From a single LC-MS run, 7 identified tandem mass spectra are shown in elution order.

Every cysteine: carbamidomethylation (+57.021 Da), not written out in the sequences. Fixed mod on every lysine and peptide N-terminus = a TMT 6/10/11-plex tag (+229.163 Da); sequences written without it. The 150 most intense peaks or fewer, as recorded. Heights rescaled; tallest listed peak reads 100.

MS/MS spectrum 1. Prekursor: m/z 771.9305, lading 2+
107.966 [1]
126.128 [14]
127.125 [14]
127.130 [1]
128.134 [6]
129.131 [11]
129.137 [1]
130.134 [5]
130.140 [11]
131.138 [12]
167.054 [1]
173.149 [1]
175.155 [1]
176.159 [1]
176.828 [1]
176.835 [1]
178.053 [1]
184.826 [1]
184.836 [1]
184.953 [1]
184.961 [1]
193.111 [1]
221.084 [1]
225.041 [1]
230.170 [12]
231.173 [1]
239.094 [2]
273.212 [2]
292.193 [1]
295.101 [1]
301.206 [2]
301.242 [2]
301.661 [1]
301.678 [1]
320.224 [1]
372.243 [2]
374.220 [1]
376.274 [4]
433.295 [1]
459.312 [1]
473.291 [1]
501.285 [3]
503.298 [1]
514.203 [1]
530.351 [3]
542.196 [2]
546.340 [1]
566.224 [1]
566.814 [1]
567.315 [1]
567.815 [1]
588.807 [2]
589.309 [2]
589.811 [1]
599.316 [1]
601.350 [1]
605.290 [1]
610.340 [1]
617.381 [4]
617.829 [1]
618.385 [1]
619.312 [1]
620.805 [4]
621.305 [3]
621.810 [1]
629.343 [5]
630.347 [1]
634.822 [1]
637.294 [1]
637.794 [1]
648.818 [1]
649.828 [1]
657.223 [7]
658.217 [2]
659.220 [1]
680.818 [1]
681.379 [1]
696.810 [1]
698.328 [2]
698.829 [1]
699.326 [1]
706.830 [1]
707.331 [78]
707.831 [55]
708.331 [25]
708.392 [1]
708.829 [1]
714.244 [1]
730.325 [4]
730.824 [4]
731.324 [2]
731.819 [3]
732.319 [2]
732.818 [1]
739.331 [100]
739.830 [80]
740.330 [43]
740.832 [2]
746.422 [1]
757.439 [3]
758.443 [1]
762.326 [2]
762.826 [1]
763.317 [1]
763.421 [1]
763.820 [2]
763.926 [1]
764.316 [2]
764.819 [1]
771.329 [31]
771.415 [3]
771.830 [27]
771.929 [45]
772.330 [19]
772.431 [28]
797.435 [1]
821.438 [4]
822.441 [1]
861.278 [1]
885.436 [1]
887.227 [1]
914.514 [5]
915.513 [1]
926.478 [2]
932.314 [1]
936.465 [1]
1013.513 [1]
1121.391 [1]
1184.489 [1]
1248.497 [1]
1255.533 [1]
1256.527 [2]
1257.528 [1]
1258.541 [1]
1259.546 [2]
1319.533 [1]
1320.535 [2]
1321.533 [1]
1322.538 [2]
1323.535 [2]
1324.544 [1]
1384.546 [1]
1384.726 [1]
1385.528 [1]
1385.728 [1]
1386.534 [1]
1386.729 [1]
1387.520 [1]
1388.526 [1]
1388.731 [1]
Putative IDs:
1. AAEQPAESPGK	probable, 90%
Annotation: 771.929 (precursor(2+)) | 772.431 (precursor(2+) M+1) | 126.128 (tag reporter) | 127.125 (tag reporter) | 230.170 (cleaved tag) | 131.138 (tag reporter) | 129.131 (tag reporter) | 130.140 (tag reporter) | 128.134 (tag reporter) | 130.134 (tag reporter) | 629.343 (b4) | 914.514 (y7) | 617.381 (y4) | 376.274 (y1) | 530.351 (y3) | 501.285 (b3) | 273.212 (a1) | 301.206 (b1) | 372.243 (b2) | 926.478 (b7) | 763.421 (precursor-17(2+)) | 127.130 (tag reporter) | 601.350 (a4) | 1013.513 (b8) | 433.295 (y2) | 915.513 (y7 M+1) | 129.137 (tag reporter) | 746.422 (y5) | 630.347 (b4 M+1) | 473.291 (a3) | 231.173 (cleaved tag M+1) | 618.385 (y4 M+1) | 797.435 (b6) | 763.926 (precursor-17(2+) M+1)

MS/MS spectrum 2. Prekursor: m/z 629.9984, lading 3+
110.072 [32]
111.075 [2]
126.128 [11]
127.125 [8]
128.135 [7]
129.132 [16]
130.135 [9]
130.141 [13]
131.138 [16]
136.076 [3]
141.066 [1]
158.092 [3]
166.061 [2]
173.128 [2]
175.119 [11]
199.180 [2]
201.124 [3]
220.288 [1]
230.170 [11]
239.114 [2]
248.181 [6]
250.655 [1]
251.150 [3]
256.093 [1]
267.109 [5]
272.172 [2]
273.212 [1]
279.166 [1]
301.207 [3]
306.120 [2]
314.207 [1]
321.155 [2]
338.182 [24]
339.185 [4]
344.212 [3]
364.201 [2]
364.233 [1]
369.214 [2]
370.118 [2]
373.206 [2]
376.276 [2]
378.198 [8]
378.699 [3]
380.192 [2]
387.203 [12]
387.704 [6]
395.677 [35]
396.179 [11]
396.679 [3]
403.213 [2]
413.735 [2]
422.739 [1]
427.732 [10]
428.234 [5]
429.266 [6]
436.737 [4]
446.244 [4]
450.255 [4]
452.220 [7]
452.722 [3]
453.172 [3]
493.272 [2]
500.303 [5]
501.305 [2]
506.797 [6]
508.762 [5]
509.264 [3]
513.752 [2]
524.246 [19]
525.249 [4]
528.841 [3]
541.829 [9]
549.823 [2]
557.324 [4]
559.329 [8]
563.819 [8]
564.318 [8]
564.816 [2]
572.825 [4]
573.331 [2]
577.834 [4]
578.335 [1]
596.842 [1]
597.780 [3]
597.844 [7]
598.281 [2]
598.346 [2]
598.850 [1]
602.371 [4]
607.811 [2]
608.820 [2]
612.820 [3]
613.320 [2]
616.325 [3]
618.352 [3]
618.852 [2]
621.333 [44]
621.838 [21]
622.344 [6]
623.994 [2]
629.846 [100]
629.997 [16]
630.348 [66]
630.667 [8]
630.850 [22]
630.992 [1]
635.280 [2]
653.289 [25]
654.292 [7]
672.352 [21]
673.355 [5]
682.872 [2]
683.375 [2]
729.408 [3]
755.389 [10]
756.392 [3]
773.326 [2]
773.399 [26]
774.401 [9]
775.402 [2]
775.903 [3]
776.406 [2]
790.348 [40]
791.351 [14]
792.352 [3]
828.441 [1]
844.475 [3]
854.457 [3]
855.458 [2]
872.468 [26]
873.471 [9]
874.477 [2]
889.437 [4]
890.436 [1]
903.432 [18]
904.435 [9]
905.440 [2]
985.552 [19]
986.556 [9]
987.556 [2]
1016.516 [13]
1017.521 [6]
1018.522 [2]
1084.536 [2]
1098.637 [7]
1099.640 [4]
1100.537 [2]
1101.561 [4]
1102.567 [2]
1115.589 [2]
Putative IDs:
1. AQAGDTVLIHEGEYR	secure, 99%
Annotation: 790.348 (y6) | 395.677 (y6(2+)) | 110.072 (imm. H) | 773.399 (b6) | 872.468 (b7) | 653.289 (y5) | 338.182 (y2) | 672.352 (b5) | 985.552 (b8) | 524.246 (y4) | 903.432 (y7) | 131.138 (tag reporter) | 629.997 (precursor(3+)) | 129.132 (tag reporter) | 791.351 (y6 M+1) | 1016.516 (y8) | 130.141 (tag reporter) | 175.119 (y1) | 230.170 (cleaved tag) | 126.128 (tag reporter) | 396.179 (y6(2+) M+1) | 755.389 (b6-18) | 986.556 (b8 M+1) | 774.401 (b6 M+1) | 873.471 (b7 M+1) | 904.435 (y7 M+1) | 130.135 (tag reporter) | 127.125 (tag reporter) | 128.135 (tag reporter) | 1098.637 (b9) | 654.292 (y5 M+1) | 452.220 (y7(2+)) | 1017.521 (y8 M+1) | 429.266 (b2) | 673.355 (b5 M+1) | 508.762 (y8(2+)) | 267.109 (internal-HE) | 500.303 (b3) | 525.249 (y4 M+1) | 557.324 (b4) | 1099.640 (b9 M+1) | 339.185 (y2 M+1) | 251.150 (internal-IH) | 201.124 (internal-TV) | 792.352 (y6 M+2) | 136.076 (imm. Y) | 775.903 (b13(2+)) | 756.392 (b6-18 M+1) | 854.457 (b7-18) | 453.172 (internal-HEGE) | 452.722 (y7(2+) M+1) | 301.207 (b1) | 509.264 (y8(2+) M+1) | 396.679 (y6(2+) M+2) | 618.352 (b10(2+)) | 158.092 (y1-17) | 844.475 (a7) | 321.155 (y2-17) | 623.994 (precursor-18(3+)) | 682.872 (b11(2+)) | 776.406 (b13(2+) M+1) | 380.192 (internal-IHE) | 1018.522 (y8 M+2) | 635.280 (y5-18) | 173.128 (internal-TV-28) | 874.477 (b7 M+2) | 987.556 (b8 M+2) | 618.852 (b10(2+) M+1) | 111.075 (imm. H M+1) | 683.375 (b11(2+) M+1) | 608.820 (y10(2+)) | 239.114 (internal-HE-28) | 855.458 (b7-18 M+1) | 775.402 (b6 M+2) | 1115.589 (y9) | 773.326 (y6-17) | 905.440 (y7 M+2) | 501.305 (b3 M+1) | 314.207 (internal-TVL) | 273.212 (a1) | 364.233 (internal-LIH)

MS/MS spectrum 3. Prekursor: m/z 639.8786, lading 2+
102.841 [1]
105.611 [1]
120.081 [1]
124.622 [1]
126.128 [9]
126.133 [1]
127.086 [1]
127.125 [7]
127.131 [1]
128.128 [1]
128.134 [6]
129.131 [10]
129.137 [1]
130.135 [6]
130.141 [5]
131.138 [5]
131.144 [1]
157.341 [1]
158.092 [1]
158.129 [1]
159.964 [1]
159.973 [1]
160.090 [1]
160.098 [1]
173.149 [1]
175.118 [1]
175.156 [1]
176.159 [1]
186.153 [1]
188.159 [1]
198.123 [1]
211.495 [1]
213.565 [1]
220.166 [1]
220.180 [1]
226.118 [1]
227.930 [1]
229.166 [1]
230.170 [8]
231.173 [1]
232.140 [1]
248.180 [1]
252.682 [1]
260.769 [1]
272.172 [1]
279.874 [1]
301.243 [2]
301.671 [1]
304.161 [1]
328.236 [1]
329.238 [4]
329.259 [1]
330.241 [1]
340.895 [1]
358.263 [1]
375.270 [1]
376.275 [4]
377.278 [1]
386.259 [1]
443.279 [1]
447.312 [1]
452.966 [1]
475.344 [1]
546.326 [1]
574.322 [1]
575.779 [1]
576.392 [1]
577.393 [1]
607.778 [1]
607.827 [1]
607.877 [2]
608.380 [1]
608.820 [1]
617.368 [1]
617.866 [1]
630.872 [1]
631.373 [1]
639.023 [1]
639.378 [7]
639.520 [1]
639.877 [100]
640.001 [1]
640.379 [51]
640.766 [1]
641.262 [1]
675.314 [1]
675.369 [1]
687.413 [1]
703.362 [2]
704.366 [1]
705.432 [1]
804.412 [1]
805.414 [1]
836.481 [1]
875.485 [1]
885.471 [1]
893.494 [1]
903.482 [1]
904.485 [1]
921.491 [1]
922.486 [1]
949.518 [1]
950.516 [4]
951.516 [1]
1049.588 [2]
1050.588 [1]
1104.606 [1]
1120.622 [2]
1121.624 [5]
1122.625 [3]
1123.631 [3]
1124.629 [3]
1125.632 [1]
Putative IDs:
1. VGGMETVK	secure, 99%
Annotation: 639.877 (precursor(2+)) | 640.379 (precursor(2+) M+1) | 129.131 (tag reporter) | 126.128 (tag reporter) | 230.170 (cleaved tag) | 127.125 (tag reporter) | 130.135 (tag reporter) | 128.134 (tag reporter) | 130.141 (tag reporter) | 131.138 (tag reporter) | 376.275 (y1) | 329.238 (b1) | 950.516 (y7) | 301.243 (a1) | 703.362 (b5) | 576.392 (y3) | 386.259 (b2) | 951.516 (y7 M+1) | 903.482 (b7) | 475.344 (y2) | 804.412 (b6) | 630.872 (precursor-18(2+)) | 893.494 (y6) | 443.279 (b3) | 705.432 (y4) | 574.322 (b4) | 631.373 (precursor-18(2+) M+1) | 127.131 (tag reporter) | 128.128 (tag reporter) | 129.137 (tag reporter) | 231.173 (cleaved tag M+1) | 577.393 (y3 M+1) | 330.241 (b1 M+1) | 675.369 (a5) | 546.326 (a4) | 904.485 (b7 M+1) | 377.278 (y1 M+1) | 805.414 (b6 M+1) | 126.133 (tag reporter) | 875.485 (y6-18) | 704.366 (b5 M+1) | 836.481 (y5) | 358.263 (a2) | 885.471 (b7-18) | 131.144 (tag reporter)

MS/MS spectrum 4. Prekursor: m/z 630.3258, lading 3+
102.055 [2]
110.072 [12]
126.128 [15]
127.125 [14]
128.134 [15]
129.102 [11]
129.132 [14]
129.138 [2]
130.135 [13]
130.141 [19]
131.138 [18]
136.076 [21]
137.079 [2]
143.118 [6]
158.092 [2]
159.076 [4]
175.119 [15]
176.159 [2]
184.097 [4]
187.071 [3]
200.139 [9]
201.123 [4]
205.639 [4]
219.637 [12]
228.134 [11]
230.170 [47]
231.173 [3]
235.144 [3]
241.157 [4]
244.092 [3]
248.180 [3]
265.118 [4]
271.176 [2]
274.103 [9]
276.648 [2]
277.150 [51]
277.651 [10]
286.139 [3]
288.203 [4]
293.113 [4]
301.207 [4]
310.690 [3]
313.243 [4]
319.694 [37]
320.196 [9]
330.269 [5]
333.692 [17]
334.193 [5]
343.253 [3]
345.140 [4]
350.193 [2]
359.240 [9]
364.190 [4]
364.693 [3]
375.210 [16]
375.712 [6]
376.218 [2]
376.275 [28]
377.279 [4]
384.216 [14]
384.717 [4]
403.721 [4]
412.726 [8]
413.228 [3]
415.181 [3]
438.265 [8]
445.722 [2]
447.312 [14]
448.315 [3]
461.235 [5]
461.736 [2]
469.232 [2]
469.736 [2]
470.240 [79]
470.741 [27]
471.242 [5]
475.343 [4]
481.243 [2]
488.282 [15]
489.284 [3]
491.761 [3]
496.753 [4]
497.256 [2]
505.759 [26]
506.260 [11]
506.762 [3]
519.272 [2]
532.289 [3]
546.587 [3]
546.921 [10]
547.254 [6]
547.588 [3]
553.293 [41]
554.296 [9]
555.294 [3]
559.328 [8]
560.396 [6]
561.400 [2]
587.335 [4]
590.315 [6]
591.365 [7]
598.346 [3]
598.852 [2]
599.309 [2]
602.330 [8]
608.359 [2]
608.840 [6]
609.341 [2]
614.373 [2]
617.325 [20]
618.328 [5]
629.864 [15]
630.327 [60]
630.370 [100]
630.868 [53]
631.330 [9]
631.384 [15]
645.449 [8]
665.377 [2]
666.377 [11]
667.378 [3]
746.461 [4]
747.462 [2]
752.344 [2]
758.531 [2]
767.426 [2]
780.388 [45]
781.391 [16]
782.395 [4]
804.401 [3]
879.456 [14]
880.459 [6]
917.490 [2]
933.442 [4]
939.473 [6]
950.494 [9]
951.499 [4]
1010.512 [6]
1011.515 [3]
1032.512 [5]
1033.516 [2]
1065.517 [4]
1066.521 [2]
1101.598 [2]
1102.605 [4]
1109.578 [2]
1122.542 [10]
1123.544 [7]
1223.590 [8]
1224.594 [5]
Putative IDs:
1. AHDITGDAVYEEALR	secure, 99%
Annotation: 470.240 (b7(2+)) | 630.327 (precursor(3+)) | 277.150 (b3(2+)) | 230.170 (cleaved tag) | 780.388 (y6) | 553.293 (b3) | 470.741 (b7(2+) M+1) | 505.759 (b8(2+)) | 136.076 (imm. Y) | 617.325 (y5) | 130.141 (tag reporter) | 131.138 (tag reporter) | 333.692 (b4(2+)) | 375.210 (b5-18(2+)) | 781.391 (y6 M+1) | 128.134 (tag reporter) | 126.128 (tag reporter) | 175.119 (y1) | 488.282 (y4) | 127.125 (tag reporter) | 879.456 (y7) | 129.132 (tag reporter) | 384.216 (b5(2+)) | 130.135 (tag reporter) | 110.072 (imm. H) | 219.637 (b2(2+)) | 666.377 (b4) | 506.260 (b8(2+) M+1) | 1122.542 (y10) | 277.651 (b3(2+) M+1) | 950.494 (y8) | 359.240 (y3) | 554.296 (b3 M+1) | 274.103 (internal-TGD) | 438.265 (b2) | 412.726 (b6(2+)) | 1223.590 (y11) | 1123.544 (y10 M+1) | 939.473 (b7) | 880.459 (y7 M+1) | 375.712 (b5-18(2+) M+1) | 1010.512 (b8) | 461.235 (b7-18(2+)) | 334.193 (b4(2+) M+1) | 618.328 (y5 M+1) | 471.242 (b7(2+) M+2) | 1224.594 (y11 M+1) | 951.499 (y8 M+1) | 345.140 (internal-TGDA) | 403.721 (b6-18(2+)) | 293.113 (internal-YE) | 1065.517 (y9) | 301.207 (b1) | 384.717 (b5(2+) M+1) | 782.395 (y6 M+2) | 288.203 (y2) | 496.753 (b8-18(2+)) | 159.076 (internal-TG) | 265.118 (internal-YE-28) | 231.173 (cleaved tag M+1) | 667.378 (b4 M+1) | 489.284 (y4 M+1) | 244.092 (internal-GDA) | 506.762 (b8(2+) M+2) | 286.139 (internal-DAV) | 413.228 (b6(2+) M+1) | 1011.515 (b8 M+1) | 187.071 (internal-DA) | 599.309 (y5-18) | 158.092 (y1-17) | 461.736 (b7-18(2+) M+1) | 767.426 (b5) | 129.138 (tag reporter) | 137.079 (imm. Y M+1) | 1066.521 (y9 M+1) | 497.256 (b8-18(2+) M+1) | 1109.578 (b9) | 271.176 (y2-17) | 102.055 (imm. E)

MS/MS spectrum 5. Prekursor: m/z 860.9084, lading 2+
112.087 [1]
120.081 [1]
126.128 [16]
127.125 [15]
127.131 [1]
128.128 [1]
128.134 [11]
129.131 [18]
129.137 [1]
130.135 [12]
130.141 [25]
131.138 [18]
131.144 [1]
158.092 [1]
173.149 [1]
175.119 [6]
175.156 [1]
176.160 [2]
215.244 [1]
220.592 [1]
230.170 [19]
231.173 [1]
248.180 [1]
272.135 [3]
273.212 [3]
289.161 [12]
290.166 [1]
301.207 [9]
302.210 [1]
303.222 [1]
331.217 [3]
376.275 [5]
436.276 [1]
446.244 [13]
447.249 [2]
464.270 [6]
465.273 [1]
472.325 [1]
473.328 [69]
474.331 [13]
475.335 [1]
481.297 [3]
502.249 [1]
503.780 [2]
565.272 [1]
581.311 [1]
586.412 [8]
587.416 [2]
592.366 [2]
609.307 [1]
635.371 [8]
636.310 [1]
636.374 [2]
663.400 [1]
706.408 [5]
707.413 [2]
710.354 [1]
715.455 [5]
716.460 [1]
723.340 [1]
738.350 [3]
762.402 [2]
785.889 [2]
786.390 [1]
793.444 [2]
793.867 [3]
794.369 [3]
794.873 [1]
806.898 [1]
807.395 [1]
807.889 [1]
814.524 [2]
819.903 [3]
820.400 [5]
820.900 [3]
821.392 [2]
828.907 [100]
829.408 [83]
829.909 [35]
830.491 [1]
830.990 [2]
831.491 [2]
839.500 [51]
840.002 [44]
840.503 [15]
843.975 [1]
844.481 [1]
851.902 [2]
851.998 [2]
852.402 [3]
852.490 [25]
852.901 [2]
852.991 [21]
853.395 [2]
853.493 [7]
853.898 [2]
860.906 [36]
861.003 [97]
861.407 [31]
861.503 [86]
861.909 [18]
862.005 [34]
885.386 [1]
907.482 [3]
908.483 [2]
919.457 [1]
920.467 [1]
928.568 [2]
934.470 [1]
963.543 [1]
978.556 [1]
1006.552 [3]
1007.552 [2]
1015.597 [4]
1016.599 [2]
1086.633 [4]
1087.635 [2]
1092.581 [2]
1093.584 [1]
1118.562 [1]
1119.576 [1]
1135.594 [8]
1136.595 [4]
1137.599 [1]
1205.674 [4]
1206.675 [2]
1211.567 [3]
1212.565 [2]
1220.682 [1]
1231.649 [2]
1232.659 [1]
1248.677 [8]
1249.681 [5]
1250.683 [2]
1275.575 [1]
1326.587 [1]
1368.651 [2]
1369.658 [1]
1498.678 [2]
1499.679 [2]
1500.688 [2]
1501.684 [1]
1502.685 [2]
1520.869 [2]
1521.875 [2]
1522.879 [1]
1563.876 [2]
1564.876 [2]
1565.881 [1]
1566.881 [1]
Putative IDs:
1. TDYEM(ox)LSAFENR	probable, 90%
Annotation: 828.907 (precursor-64(2+)) | 829.408 (precursor-64(2+) M+1) | 860.906 (precursor(2+)) | 829.909 (precursor-64(2+) M+2) | 861.407 (precursor(2+) M+1) | 130.141 (tag reporter) | 230.170 (cleaved tag) | 131.138 (tag reporter) | 129.131 (tag reporter) | 861.909 (precursor(2+) M+2) | 126.128 (tag reporter) | 127.125 (tag reporter) | 446.244 (b2) | 130.135 (tag reporter) | 289.161 (y2) | 128.134 (tag reporter) | 175.119 (y1) | 852.402 (precursor-18(2+) M+1) | 1211.567 (y10-64) | 331.217 (b1) | 272.135 (y2-17) | 738.350 (b4) | 1212.565 (y10-64 M+1) | 851.902 (precursor-18(2+)) | 821.392 (b5-64) | 853.395 (precursor-18(2+) M+3) | 1368.651 (b10-64) | 447.249 (b2 M+1) | 852.901 (precursor-18(2+) M+2) | 919.457 (y8-64) | 723.340 (y6) | 609.307 (b3) | 127.131 (tag reporter) | 231.173 (cleaved tag M+1) | 581.311 (a3) | 120.081 (imm. F) | 303.222 (a1) | 158.092 (y1-17) | 934.470 (b6-64) | 710.354 (a4) | 1369.658 (b10-64 M+1) | 129.137 (tag reporter) | 1326.587 (y11-64) | 128.128 (tag reporter) | 131.144 (tag reporter) | 1275.575 (y10) | 636.310 (y5) | 290.166 (y2 M+1) | 112.087 (imm. R-17) | 885.386 (b5) | 565.272 (y4) | 920.467 (y8-64 M+1)

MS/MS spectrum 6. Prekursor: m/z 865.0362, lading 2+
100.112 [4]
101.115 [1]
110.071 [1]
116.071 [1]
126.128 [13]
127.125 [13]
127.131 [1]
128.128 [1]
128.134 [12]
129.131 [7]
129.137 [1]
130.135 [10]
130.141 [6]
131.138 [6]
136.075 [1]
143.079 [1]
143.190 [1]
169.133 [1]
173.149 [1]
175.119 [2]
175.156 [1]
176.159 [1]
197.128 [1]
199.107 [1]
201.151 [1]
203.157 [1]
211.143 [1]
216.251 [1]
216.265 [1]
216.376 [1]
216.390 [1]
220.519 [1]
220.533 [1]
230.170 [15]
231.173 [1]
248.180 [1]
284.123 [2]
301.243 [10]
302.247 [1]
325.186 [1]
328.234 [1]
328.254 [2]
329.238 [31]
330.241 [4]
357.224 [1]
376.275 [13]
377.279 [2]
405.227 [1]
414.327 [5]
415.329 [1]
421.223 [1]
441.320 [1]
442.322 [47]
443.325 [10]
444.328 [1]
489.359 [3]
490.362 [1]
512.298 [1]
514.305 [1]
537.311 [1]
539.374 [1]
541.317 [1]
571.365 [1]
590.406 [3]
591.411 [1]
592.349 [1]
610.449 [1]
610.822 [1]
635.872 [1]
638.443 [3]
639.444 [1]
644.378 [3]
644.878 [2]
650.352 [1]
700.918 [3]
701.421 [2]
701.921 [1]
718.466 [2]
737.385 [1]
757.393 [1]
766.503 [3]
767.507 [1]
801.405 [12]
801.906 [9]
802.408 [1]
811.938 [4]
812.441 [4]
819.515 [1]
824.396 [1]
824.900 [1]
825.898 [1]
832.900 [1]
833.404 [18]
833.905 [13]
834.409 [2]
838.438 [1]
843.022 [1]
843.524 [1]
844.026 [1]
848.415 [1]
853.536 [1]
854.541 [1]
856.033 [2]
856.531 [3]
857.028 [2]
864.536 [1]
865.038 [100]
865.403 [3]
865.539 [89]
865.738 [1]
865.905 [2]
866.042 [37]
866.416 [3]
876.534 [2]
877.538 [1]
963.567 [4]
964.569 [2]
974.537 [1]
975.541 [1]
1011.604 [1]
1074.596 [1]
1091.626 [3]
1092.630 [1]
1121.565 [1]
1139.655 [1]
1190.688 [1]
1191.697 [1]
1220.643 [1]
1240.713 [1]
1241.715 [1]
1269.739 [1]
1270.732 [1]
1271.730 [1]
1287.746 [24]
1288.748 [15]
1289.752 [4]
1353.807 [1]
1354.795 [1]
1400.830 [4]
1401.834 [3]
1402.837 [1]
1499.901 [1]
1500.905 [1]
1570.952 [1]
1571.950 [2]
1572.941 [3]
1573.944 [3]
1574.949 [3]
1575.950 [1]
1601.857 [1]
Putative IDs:
1. VIPVQSGTQTLK	secure, 99%
Annotation: 865.038 (precursor(2+)) | 865.539 (precursor(2+) M+1) | 442.322 (b2) | 866.042 (precursor(2+) M+2) | 329.238 (b1) | 1287.746 (y10) | 1288.748 (y10 M+1) | 230.170 (cleaved tag) | 127.125 (tag reporter) | 376.275 (y1) | 126.128 (tag reporter) | 128.134 (tag reporter) | 301.243 (a1) | 130.135 (tag reporter) | 443.325 (b2 M+1) | 129.131 (tag reporter) | 131.138 (tag reporter) | 130.141 (tag reporter) | 414.327 (a2) | 1289.752 (y10 M+2) | 1400.830 (y11) | 963.567 (y7) | 330.241 (b1 M+1) | 1401.834 (y11 M+1) | 489.359 (y2) | 700.918 (y11(2+)) | 644.378 (y10(2+)) | 590.406 (y3) | 638.443 (b4) | 856.531 (precursor-18(2+) M+1) | 1091.626 (y8) | 766.503 (b5) | 644.878 (y10(2+) M+1) | 876.534 (y6) | 701.421 (y11(2+) M+1) | 856.033 (precursor-18(2+)) | 857.028 (precursor-18(2+) M+2) | 377.279 (y1 M+1) | 964.569 (y7 M+1) | 718.466 (y4) | 1092.630 (y8 M+1) | 325.186 (internal-PVQ) | 127.131 (tag reporter) | 231.173 (cleaved tag M+1) | 1270.732 (y10-18 M+1) | 853.536 (b6) | 415.329 (a2 M+1) | 1402.837 (y11 M+2) | 539.374 (b3) | 877.538 (y6 M+1) | 1074.596 (y8-17) | 128.128 (tag reporter) | 639.444 (b4 M+1) | 1139.655 (b9) | 1269.739 (y10-18) | 767.507 (b5 M+1) | 302.247 (a1 M+1) | 610.449 (a4) | 490.362 (y2 M+1) | 1190.688 (y9) | 591.411 (y3 M+1) | 129.137 (tag reporter) | 1240.713 (b10) | 819.515 (y5) | 211.143 (internal-IP) | 444.328 (b2 M+2) | 169.133 (internal-PV-28) | 1191.697 (y9 M+1) | 1011.604 (b8) | 1271.730 (y10-18 M+2) | 1241.715 (b10 M+1) | 197.128 (internal-PV) | 701.921 (y11(2+) M+2) | 537.311 (y8-18(2+)) | 854.541 (b6 M+1)

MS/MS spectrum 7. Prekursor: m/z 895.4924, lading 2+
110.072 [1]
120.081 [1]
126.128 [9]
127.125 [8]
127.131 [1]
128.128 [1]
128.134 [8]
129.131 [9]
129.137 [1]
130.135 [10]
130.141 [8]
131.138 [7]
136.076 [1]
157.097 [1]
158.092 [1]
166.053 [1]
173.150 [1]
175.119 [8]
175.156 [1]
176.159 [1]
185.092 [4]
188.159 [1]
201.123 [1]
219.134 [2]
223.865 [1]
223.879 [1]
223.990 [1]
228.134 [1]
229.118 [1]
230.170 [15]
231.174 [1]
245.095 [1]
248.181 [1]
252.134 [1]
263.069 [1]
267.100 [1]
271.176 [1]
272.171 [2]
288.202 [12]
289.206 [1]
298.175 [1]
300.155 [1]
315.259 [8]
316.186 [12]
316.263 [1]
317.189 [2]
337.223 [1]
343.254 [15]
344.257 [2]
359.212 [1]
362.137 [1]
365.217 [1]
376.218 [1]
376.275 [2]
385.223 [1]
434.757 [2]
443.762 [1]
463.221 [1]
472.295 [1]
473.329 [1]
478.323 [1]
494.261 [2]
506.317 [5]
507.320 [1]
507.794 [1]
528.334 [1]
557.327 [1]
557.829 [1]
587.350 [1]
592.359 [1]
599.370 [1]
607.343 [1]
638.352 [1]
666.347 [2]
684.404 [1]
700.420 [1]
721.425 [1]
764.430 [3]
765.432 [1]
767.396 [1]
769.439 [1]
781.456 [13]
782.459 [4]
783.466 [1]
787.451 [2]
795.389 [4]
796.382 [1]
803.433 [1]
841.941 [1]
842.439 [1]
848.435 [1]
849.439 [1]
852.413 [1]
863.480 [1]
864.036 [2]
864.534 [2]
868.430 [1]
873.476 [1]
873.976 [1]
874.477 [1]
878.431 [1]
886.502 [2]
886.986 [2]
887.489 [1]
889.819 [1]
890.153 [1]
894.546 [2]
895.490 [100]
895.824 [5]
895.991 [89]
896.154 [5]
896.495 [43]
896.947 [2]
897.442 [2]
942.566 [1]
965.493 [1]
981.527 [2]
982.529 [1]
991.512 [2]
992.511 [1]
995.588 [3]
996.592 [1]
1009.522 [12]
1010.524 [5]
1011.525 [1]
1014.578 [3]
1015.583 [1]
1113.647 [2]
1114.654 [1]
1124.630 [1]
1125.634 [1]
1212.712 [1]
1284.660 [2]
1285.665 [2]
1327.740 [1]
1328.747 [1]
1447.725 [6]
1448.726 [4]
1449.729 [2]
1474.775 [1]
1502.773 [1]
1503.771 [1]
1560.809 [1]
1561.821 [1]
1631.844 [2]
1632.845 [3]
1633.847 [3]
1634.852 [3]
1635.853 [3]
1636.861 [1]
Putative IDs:
1. IYCETLPPGLELR	secure, 99%
Annotation: 895.490 (precursor(2+)) | 895.991 (precursor(2+) M+1) | 896.495 (precursor(2+) M+2) | 230.170 (cleaved tag) | 343.254 (b1) | 781.456 (y7) | 288.202 (y2) | 1009.522 (b6) | 130.135 (tag reporter) | 129.131 (tag reporter) | 126.128 (tag reporter) | 175.119 (y1) | 127.125 (tag reporter) | 130.141 (tag reporter) | 128.134 (tag reporter) | 315.259 (a1) | 131.138 (tag reporter) | 1447.725 (y12) | 506.317 (b2) | 1010.524 (b6 M+1) | 1448.726 (y12 M+1) | 782.459 (y7 M+1) | 795.389 (b4) | 764.430 (y7-17) | 995.588 (y9) | 1284.660 (y11) | 991.512 (b6-18) | 494.261 (internal-PPGLE) | 666.347 (b3) | 1449.729 (y12 M+2) | 981.527 (a6) | 344.257 (b1 M+1) | 1285.665 (y11 M+1) | 1124.630 (y10) | 684.404 (y6) | 289.206 (y2 M+1) | 765.432 (y7-17 M+1) | 271.176 (y2-17) | 996.592 (y9 M+1) | 1502.773 (b11) | 1011.525 (b6 M+2) | 767.396 (a4) | 992.511 (b6-18 M+1) | 507.320 (b2 M+1) | 136.076 (imm. Y) | 982.529 (a6 M+1) | 607.343 (internal-PPGLEL) | 158.092 (y1-17) | 365.217 (internal-LPPG) | 478.323 (a2) | 783.466 (y7 M+2) | 300.155 (internal-GLE) | 252.134 (internal-PPG) | 127.131 (tag reporter) | 231.174 (cleaved tag M+1) | 638.352 (a3) | 878.431 (b5-18) | 587.350 (y5) | 316.263 (a1 M+1) | 1474.775 (a11) | 129.137 (tag reporter) | 1503.771 (b11 M+1) | 1125.634 (y10 M+1) | 128.128 (tag reporter)

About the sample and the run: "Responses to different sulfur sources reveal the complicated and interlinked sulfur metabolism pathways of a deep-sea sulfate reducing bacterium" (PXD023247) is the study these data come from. Origin (species): Oceanidesulfovibrio marinus. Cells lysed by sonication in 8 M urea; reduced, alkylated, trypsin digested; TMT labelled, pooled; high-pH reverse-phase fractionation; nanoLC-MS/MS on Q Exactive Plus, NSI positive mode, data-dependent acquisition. The digesting enzyme was trypsin. Which instrument and fragmentation? Q Exactive Plus and HCD.